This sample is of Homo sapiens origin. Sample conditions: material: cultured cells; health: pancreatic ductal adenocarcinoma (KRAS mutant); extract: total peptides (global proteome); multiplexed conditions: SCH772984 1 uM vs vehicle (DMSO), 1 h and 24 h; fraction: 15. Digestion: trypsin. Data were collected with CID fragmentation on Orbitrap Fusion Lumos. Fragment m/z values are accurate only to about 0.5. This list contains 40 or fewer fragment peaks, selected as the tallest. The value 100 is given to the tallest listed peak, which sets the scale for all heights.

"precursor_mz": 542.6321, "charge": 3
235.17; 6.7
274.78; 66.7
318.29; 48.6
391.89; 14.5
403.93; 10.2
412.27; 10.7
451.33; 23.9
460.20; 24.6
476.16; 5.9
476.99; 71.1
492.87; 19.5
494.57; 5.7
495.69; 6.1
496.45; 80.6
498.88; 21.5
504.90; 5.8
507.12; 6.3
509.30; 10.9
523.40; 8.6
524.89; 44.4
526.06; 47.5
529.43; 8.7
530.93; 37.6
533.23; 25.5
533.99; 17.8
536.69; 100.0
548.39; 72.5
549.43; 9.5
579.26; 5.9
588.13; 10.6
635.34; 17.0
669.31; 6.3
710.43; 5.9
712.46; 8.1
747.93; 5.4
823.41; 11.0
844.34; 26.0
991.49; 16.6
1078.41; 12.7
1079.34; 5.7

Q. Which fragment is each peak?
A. y1 = 451.33, y2 = 548.39, y2 2+ = 274.78, y3 = 635.34, y3 2+ = 318.29, y4 2+ = 391.89, b5 = 844.34, b6 = 991.49, b6 2+ = 496.45, b7 = 1078.41, b8 2+ = 588.13, b2-H2O = 507.12, b7-H2O 2+ = 530.93, b8-H2O 2+ = 579.26, parent-H2O 3+ = 536.69, y2 isotope = 549.43, b7 isotope = 1079.34

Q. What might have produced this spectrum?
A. {"(tmtpro)-GYDGFFSPK(tmtpro)": "99%"}

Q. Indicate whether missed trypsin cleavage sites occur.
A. Zero missed sites.

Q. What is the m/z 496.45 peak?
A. Assignment for m/z 496.45: b6 2+, i.e. the first 6 residues (GYDGFF), charge 2+.

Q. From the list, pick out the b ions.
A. b5, b6, b7 and b8.

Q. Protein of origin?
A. CCR4-NOT transcription complex subunit 6-like (CNOT6L, Q96LI5), residues 258 to 266.